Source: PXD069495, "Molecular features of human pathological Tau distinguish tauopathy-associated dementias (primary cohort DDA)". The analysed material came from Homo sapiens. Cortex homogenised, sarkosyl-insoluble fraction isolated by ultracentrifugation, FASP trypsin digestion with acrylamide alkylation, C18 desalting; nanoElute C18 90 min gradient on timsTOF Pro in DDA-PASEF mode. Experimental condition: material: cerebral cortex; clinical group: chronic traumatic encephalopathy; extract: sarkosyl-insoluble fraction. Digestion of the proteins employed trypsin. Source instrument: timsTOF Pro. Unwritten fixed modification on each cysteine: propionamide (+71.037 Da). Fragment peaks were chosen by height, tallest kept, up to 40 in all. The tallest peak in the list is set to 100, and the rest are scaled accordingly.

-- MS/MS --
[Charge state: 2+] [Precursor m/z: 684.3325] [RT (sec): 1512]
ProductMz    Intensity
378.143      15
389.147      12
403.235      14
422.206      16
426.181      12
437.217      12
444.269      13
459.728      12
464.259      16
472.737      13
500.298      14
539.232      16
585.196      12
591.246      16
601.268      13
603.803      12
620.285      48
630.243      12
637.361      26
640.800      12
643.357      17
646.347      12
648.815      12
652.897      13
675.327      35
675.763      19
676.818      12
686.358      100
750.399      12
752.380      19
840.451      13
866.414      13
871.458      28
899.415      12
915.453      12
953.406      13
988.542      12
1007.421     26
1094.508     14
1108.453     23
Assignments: 637.361 y5; 752.380 y6; 620.285 y10(2+); 1007.421 b8; 1108.453 b9; 675.327 parent-18(2+)
Best candidate: KPCESDFETIK
Chance of being right: 99%
Next best: n/a
Modifications: only the fixed ones | Monoisotopic mass: 1366.6439 Da | Precursor mass error: +4.8 ppm | Share of listed intensity explained: 24% | Bonds covered: 5 of 10 | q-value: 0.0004 | Taxon: Homo sapiens | Neutral mass: 1366.650 Da